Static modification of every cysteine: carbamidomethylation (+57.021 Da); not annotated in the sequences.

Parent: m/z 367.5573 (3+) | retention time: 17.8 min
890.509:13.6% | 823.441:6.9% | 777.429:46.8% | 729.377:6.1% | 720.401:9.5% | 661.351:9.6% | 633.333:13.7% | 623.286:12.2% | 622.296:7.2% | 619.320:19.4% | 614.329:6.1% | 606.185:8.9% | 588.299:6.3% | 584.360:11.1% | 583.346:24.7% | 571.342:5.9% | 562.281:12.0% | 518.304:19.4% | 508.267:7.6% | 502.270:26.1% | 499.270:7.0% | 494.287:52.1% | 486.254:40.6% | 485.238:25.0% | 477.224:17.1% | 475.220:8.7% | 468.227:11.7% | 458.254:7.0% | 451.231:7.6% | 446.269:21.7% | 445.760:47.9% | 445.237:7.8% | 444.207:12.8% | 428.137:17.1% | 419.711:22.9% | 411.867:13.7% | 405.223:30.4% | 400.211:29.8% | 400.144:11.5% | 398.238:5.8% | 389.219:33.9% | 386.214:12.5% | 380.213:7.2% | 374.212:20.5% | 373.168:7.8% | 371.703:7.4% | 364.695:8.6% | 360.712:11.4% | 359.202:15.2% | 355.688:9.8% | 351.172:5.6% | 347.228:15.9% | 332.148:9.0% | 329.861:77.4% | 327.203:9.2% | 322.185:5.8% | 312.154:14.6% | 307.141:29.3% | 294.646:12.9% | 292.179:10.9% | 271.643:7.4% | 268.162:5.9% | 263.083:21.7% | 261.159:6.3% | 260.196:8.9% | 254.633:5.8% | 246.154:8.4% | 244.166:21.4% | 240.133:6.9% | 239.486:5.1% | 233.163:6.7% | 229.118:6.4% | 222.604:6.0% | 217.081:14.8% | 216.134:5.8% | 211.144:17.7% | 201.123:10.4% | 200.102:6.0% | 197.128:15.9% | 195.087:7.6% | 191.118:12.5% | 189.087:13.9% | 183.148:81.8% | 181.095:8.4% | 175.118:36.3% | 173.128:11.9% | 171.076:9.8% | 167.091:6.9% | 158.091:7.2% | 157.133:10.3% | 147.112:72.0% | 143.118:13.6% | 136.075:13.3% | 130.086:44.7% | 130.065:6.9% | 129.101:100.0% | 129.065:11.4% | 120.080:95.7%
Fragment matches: y1+ at 147.112; y2+ at 260.196; y3+ at 347.228; y5+ at 583.346; y5++ at 292.179; y6+ at 720.401; y6++ at 360.712; y7+ at 777.429; y7++ at 389.219; y8+ at 890.509; y8++ at 445.760; y9++ at 494.287; y9+++ at 329.861; b2+ at 211.144; b5+ at 518.304; y1-H2O+ at 129.101; y1-NH3+ at 130.086; y7-H2O++ at 380.213; b8-H2O+ at 823.441; a2+ at 183.148; int. PIG at 268.162; int. PIGH at 405.223
Likeliest peptide: IPIGHHVSIK 99%
Modifications: none
Molecular formula: C51H85N15O12
Cleavages seen: 8 of 9
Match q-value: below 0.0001
From protein: Cytochrome-b5 reductase (CELE_Y52B11A.3, A0A7R9SUJ3)
Residues: 319-328
Observed mass: 1099.650 Da
Order not shown by the fragments: H6-V7

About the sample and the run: The sample originates from Caenorhabditis elegans. Sample details: material: embryos; treatment: heat stress (26 °C); extract: GFP-Trap immunoprecipitation. Digestion was done with trypsin. Setup: Orbitrap Exploris 480, HCD.